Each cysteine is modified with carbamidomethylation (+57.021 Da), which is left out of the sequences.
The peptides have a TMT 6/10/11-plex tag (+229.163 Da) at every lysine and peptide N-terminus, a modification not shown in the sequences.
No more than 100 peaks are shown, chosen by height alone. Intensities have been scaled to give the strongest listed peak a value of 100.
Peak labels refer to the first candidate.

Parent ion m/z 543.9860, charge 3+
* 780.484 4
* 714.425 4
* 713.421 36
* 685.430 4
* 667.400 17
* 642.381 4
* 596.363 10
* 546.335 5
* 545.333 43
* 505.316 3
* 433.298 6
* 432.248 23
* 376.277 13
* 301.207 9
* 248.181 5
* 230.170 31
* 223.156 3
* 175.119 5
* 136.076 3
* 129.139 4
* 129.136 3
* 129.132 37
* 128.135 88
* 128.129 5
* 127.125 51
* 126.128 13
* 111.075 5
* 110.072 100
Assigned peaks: 376.28 y1+ +K; 433.30 y2+ +G; 596.36 y3+ +Y; 667.40 y4+ +A; 780.48 y5+ +L; 301.21 b1+ +A; 432.25 b2+ +M; 642.38 b4+ +IP; 713.42 b5+ +A; 685.43 a5+; 110.07 imm(H); 136.08 imm(Y); 230.17 cleaved tag; 126.13 reporter; 127.13 reporter; 128.13 reporter; 128.14 reporter; 129.13 reporter; 129.14 reporter; 129.14 reporter; 111.08 imm(H) isotope; 714.43 b5+ isotope
Proposed sequence: AMIPAHLAYGK [99%]
Formula: C70[13C]8H126N16[15N]2O17S | Cleavages seen: 9 of 10 | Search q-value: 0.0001 | Protein match: peptidylprolyl isomerase (fkbp11, Q7ZZA3) | Residues: 105-115 | Taxon: Danio rerio | Precursor neutral mass: 1628.936 Da

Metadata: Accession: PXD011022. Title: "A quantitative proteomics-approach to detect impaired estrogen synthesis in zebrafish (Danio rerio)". Source species: Danio rerio. The protein sample was treated with trypsin for digestion. The instrument used was Q Exactive.